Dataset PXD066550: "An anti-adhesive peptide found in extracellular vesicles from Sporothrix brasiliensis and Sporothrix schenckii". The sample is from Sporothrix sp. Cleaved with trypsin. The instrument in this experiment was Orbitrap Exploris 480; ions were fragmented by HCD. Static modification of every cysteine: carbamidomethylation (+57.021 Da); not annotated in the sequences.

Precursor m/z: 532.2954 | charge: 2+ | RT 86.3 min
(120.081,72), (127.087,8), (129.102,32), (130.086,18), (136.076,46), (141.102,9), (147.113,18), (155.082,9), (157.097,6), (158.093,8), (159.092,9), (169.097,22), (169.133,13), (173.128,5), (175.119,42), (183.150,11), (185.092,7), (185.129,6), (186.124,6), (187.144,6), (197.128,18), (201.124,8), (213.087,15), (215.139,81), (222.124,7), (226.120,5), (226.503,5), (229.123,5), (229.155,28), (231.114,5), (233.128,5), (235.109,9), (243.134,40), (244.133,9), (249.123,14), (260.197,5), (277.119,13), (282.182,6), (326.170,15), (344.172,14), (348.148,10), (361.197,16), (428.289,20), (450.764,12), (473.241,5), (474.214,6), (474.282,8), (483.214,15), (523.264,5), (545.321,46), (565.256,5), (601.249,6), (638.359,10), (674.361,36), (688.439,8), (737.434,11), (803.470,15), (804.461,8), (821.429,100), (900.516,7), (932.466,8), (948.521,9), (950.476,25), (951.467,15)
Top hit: YPDLFPALK
Assignment confidence: very high
PTMs: none | Formula: C53H78N10O13 | Precursor mass error: +1.2 ppm | Share of listed intensity explained: 27% | Order taken from the database: L4-F5, P6-A7
Fragment matches:
120.081  immonium F
129.102  y1-H2O
130.086  y1-NH3
136.076  immonium Y
147.113  y1
233.128  a2
260.197  y2
282.182  internal PAL
326.170  internal PDL
428.289  y4
450.764  y8(2+)
473.241  internal PDLF
688.439  y6
803.470  y7
900.516  y8
Probably mixed in: LEFEAIWR, charge 2, m/z 532.28; its peaks: y1 175.119, b2 243.134, y2 361.197, y3 474.282, y4 545.321, y5 674.361, y6 821.429, y7 950.476